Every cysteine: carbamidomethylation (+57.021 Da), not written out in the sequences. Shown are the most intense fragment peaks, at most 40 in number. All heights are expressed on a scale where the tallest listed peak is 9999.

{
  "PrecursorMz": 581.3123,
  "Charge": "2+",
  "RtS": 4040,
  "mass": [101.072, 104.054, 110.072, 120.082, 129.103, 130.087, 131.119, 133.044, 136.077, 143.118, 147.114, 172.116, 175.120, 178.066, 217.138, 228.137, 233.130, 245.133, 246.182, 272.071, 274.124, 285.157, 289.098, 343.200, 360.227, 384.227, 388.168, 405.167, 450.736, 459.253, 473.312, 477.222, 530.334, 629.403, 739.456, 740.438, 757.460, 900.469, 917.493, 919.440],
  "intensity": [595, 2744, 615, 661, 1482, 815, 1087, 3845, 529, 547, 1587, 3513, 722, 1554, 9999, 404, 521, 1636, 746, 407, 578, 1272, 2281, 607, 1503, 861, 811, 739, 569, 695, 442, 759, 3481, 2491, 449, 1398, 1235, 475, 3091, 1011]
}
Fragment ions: {"147.114": "y1", "246.182": "y2", "360.227": "y3", "473.312": "y4", "530.334": "y5", "629.403": "y6", "757.460": "y7", "917.493": "y8", "459.253": "y8²⁺", "245.133": "b2", "405.167": "b3", "129.103": "y1-H2O", "130.087": "y1-NH3", "343.200": "y3-NH3", "740.438": "y7-NH3", "900.469": "y8-NH3", "450.736": "y8-NH3²⁺", "217.138": "a2", "228.137": "internal-QV", "274.124": "internal-LC", "285.157": "internal-QVG", "289.098": "internal-CQ", "384.227": "internal-VGLN", "388.168": "internal-CQV", "101.072": "Q immonium", "104.054": "M immonium", "133.044": "C(cam) immonium"}
Assignment: MLCQVGLNVK
Conf.: firm, 99%
Modified residues: only the fixed ones | Explained intensity: 79% | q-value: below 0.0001 | Protein: TMEM205-like domain-containing protein (CAALFM_C113190WA, A0A1D8PFM0) | Neutral mass: 1160.610 Da | Order taken from the database: M1-L2

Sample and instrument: The sample analysed here came from Candida albicans. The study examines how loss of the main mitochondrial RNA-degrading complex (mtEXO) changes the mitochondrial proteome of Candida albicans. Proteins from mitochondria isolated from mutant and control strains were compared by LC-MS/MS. Digestion: trypsin. The peptide ions were fragmented by HCD; the mass spectrometer was LTQ Orbitrap Elite.